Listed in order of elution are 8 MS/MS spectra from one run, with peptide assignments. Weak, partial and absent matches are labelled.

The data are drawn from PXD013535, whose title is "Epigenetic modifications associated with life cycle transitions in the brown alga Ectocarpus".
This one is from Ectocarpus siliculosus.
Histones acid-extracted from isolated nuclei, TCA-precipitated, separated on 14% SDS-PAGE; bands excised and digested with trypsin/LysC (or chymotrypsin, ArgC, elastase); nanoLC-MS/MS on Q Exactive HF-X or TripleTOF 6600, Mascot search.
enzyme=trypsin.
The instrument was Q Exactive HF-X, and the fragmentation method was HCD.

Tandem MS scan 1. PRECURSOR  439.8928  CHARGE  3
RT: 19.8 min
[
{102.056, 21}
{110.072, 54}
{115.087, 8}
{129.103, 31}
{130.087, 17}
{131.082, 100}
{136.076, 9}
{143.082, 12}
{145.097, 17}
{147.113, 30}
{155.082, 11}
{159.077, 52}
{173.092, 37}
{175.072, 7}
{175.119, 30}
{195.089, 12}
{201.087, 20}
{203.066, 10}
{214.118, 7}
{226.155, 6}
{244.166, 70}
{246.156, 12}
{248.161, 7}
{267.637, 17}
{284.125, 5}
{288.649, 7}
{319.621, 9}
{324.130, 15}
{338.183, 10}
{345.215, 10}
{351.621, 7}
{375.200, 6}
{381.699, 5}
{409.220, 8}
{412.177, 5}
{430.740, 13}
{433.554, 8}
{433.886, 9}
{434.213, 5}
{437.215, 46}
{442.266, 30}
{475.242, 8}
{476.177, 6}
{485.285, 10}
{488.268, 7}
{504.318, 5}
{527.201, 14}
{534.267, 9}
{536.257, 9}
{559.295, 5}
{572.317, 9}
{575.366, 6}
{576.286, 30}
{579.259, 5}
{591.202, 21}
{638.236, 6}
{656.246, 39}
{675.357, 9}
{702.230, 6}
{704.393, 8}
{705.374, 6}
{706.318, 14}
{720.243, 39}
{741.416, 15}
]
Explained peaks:
147.113,y1
504.318,y5
704.393,y7
488.268,y10(2+)
559.295,y12(2+)
201.087,b2
129.103,y1-H2O
130.087,y1-NH3
173.092,a2
433.886,p-H2O(3+)
434.213,p-NH3(3+)
102.056,imm E
Peptide: AEAAAAEEASGK[+14.0157]AK (confidence 35%)

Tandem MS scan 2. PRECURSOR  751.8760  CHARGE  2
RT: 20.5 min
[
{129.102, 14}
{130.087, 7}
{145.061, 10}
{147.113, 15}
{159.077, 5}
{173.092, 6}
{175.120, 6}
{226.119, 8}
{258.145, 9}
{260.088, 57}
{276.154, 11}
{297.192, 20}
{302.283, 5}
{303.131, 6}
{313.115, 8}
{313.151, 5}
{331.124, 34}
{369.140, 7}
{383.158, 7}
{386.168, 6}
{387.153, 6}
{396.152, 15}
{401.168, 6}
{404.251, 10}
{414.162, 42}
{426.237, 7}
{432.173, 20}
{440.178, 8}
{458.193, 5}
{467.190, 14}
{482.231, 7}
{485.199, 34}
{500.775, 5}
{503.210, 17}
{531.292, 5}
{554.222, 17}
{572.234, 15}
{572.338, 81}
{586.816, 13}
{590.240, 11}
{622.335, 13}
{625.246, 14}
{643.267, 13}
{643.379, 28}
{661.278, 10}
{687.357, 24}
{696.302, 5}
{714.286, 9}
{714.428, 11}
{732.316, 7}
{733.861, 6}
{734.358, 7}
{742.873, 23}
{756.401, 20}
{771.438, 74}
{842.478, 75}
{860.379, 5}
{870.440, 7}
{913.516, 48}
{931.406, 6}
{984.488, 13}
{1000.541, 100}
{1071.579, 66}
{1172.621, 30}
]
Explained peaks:
147.113,y1
276.154,y2
404.251,y3
572.338,y5
643.379,y6
771.438,y8
842.478,y9
913.516,y10
1000.541,y11
500.775,y11(2+)
1071.579,y12
1172.621,y13
586.816,y13(2+)
622.335,y14(2+)
145.061,b2
260.088,b3
331.124,b4
432.173,b5
503.210,b6
590.240,b7
661.278,b8
732.316,b9
860.379,b11
931.406,b12
129.102,y1-H2O
130.087,y1-NH3
258.145,y2-H2O
313.115,b4-H2O
414.162,b5-H2O
485.199,b6-H2O
572.234,b7-H2O
643.267,b8-H2O
303.131,a4
742.873,p-H2O(2+)
159.077,int. AS
173.092,int. AT
297.192,int. PAK
426.237,int. PAKE
Peptide: SGDATASAAGAAPAKEK (confidence 99%)
Order taken from the database: S1-G2, G10-A11, P13-A14

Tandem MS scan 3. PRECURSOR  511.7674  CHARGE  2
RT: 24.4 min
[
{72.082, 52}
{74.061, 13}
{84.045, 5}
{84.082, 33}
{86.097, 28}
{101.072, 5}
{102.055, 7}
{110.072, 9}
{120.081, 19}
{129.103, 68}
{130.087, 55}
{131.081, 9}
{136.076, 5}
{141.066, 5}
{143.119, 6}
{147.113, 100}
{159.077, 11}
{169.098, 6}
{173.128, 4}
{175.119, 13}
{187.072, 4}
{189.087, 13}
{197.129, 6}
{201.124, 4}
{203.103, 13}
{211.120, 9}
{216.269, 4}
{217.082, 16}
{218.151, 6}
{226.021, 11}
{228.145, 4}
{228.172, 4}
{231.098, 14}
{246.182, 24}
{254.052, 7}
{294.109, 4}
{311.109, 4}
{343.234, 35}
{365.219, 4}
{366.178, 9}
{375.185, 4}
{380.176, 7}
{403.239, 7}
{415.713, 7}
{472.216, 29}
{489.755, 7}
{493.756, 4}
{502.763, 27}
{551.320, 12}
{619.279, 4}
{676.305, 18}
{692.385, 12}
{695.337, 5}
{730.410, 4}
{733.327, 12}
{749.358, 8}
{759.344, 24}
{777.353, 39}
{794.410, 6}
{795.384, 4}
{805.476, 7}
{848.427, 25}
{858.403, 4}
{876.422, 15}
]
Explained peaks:
147.113,y1
246.182,y2
551.320,y5
795.384,y7
228.145,b2
472.216,b4
619.279,b5
676.305,b6
777.353,b7
876.422,b8
129.103,y1-H2O
130.087,y1-NH3
228.172,y2-H2O
211.120,b2-NH3
759.344,b7-H2O
380.176,b7-H2O(2+)
858.403,b8-H2O
749.358,a7
848.427,a8
502.763,p-H2O(2+)
131.081,int. GT-CO
141.066,int. GT-H2O
159.077,int. GT
173.128,int. TV-CO
201.124,int. TV
72.082,imm V
74.061,imm T
84.045,imm E-H2O
84.082,imm K-NH3
102.055,imm E
120.081,imm F
Peptide: AREDFGTVK (confidence 99%)
Order taken from the database: A1-R2, E3-D4

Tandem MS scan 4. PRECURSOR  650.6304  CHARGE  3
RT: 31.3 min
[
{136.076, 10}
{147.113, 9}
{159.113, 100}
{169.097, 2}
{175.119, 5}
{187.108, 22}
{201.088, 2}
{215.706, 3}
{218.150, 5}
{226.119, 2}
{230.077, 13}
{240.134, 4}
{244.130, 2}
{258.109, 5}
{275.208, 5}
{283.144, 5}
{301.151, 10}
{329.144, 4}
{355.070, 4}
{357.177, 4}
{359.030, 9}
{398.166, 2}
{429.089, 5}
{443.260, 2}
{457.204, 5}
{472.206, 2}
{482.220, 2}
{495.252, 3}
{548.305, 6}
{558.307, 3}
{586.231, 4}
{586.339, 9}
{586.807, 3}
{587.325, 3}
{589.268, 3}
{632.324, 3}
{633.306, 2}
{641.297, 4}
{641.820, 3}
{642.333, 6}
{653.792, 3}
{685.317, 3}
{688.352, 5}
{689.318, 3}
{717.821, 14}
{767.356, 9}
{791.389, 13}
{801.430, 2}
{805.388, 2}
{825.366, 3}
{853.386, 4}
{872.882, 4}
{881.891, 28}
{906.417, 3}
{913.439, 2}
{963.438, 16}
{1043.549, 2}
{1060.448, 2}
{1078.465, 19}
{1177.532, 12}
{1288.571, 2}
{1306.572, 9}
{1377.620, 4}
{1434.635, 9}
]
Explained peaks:
147.113,y1
275.208,y2
548.305,y5
791.389,y8
906.417,y9
963.438,y10
482.220,y10(2+)
1078.465,y11
1177.532,y12
589.268,y12(2+)
1306.572,y13
653.792,y13(2+)
1377.620,y14
1434.635,y15
717.821,y15(2+)
767.356,y16(2+)
853.386,y18(2+)
881.891,y19(2+)
187.108,b2
244.130,b3
301.151,b4
1060.448,y11-H2O
1288.571,y13-H2O
872.882,y19-H2O(2+)
169.097,b2-H2O
226.119,b3-H2O
283.144,b4-H2O
398.166,b5-H2O
159.113,a2
201.088,int. AE
230.077,int. GGD
258.109,int. GAE
329.144,int. VGGD
357.177,int. VGAE
Peptide: SVGGDVGAEVDGDGGEGSEKK selected as M+1 (confidence 99%)
Order taken from the database: S1-V2, G14-E16, G17-E19

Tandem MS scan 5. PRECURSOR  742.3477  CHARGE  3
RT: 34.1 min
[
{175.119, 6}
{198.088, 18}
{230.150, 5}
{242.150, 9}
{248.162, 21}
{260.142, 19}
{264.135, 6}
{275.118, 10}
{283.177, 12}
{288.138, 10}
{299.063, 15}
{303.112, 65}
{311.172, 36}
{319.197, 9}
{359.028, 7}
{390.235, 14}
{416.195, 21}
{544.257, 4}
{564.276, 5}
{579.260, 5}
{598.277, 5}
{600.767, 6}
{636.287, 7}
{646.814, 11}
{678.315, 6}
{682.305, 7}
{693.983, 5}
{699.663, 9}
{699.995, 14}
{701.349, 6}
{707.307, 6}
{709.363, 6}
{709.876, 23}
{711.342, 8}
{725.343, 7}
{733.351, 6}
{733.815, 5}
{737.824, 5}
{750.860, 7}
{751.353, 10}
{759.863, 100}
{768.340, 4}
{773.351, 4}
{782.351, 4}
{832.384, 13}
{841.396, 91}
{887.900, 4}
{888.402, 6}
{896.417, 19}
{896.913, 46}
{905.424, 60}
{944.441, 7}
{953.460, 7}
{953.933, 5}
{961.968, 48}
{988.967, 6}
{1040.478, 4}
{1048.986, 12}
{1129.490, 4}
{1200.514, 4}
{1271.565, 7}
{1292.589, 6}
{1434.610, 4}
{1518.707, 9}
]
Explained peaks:
248.162,y2
319.197,y3
390.235,y4
260.142,y5(2+)
646.814,y11(2+)
711.342,y12(2+)
1518.707,y13
759.863,y13(2+)
841.396,y14(2+)
905.424,y15(2+)
961.968,y16(2+)
1048.986,y17(2+)
699.663,y17(3+)
303.112,b3
416.195,b4
544.257,b5
707.307,b6
953.933,b16(2+)
230.150,y2-H2O
751.353,y7-H2O
750.860,y13-H2O(2+)
832.384,y14-H2O(2+)
896.417,y15-H2O(2+)
896.913,y15-NH3(2+)
953.460,y16-NH3(2+)
1040.478,y17-NH3(2+)
275.118,a3
242.150,int. LQ
288.138,int. C[+71.0371]L
579.260,int. C[+71.0371]LQY
699.995,y17(3+)+i
Peptide: GAC[+71.0371]LQYPEHTRESYEAATK (confidence 75%)

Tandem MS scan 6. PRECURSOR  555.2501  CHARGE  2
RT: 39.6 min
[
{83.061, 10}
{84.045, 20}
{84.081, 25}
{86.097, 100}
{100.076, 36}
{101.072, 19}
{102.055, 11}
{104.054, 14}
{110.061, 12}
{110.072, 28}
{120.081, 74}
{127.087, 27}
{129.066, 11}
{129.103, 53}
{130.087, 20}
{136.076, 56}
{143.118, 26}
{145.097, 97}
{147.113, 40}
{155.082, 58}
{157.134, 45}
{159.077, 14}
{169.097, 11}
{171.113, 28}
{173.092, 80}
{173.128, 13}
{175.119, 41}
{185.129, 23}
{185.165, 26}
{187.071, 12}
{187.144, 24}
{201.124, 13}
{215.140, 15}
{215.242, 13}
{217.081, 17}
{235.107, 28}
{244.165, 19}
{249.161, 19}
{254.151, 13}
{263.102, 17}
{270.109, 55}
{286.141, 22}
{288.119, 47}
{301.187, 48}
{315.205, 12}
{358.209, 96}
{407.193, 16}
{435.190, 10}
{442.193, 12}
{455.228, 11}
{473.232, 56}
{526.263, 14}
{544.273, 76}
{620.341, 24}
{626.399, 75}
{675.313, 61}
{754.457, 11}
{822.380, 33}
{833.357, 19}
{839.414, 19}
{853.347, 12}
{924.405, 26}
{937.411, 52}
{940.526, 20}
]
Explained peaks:
147.113,y1
301.187,y3
358.209,y4
473.232,y5
544.273,y6
675.313,y7
822.380,y8
937.411,y9
173.092,b2
288.119,b3
435.190,b4
129.103,y1-H2O
130.087,y1-NH3
155.082,b2-H2O
270.109,b3-H2O
145.097,a2
407.193,a4
159.077,int. AN[+0.9840]-CO
187.071,int. AN[+0.9840]
217.081,int. TD
235.107,int. DF-CO
263.102,int. DF
84.081,imm K-NH3
104.054,imm M
120.081,imm F
Peptide: ATDFMAN[+0.9840]GPGK (confidence 99%)
Order taken from the database: A1-T2, P9-G10

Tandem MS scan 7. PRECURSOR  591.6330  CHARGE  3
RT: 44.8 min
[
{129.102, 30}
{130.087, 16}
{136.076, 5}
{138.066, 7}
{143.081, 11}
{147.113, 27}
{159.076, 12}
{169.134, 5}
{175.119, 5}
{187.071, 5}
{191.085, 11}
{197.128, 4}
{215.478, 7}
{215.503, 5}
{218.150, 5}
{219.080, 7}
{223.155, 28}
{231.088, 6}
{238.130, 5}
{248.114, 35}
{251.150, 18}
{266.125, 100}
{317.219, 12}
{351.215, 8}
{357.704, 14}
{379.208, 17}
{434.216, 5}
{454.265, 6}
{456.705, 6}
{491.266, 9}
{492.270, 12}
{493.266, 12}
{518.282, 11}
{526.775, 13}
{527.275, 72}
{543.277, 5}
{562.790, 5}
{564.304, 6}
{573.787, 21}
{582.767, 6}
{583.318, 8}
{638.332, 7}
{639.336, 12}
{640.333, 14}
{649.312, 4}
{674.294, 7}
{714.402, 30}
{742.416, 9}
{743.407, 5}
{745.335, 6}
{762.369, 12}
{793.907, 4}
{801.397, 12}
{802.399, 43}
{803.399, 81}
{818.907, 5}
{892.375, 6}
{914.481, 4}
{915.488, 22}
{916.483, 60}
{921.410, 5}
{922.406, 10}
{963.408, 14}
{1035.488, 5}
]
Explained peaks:
147.113,y1
218.150,y2
317.219,y3
742.416,y8
493.266,y10(2+)
564.304,y12(2+)
793.907,y16(2+)
187.071,b2
129.102,y1-H2O
130.087,y1-NH3
159.076,a2
Peptide: DAMNTLAADKPQ[+0.9840]AAGVAK (confidence 75%)

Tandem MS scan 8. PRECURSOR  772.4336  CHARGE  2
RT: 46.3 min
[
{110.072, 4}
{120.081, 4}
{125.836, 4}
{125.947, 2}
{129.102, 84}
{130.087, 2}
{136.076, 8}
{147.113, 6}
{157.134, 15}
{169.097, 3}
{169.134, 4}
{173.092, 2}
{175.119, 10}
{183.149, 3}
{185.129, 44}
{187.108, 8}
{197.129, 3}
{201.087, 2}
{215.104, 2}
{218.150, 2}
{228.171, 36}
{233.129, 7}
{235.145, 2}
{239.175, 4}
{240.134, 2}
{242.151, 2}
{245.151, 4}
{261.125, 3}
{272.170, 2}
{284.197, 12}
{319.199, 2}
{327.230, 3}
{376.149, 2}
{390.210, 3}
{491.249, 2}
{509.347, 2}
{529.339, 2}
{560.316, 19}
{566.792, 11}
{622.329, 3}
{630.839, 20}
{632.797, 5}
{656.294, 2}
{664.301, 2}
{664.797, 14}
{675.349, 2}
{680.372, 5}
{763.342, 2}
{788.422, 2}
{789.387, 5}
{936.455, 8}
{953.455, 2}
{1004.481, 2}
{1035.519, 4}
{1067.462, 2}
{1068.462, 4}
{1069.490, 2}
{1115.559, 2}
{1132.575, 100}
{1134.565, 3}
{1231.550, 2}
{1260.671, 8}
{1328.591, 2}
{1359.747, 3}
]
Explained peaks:
175.119,y1
390.210,y3
560.316,y5
675.349,y6
789.387,y7
936.455,y8
1035.519,y9
1132.575,y10
566.792,y10(2+)
1260.671,y11
630.839,y11(2+)
1359.747,y12
680.372,y12(2+)
185.129,b2
284.197,b3
509.347,b5
1115.559,y10-NH3
622.329,y11-NH3(2+)
157.134,a2
169.134,int. PV-CO
197.129,int. PV
228.171,int. VK
120.081,imm F
Peptide: AIVKPVFNN[+0.9840]GISQR (confidence 99%)
Order taken from the database: A1-I2, G10-I11, S12-Q13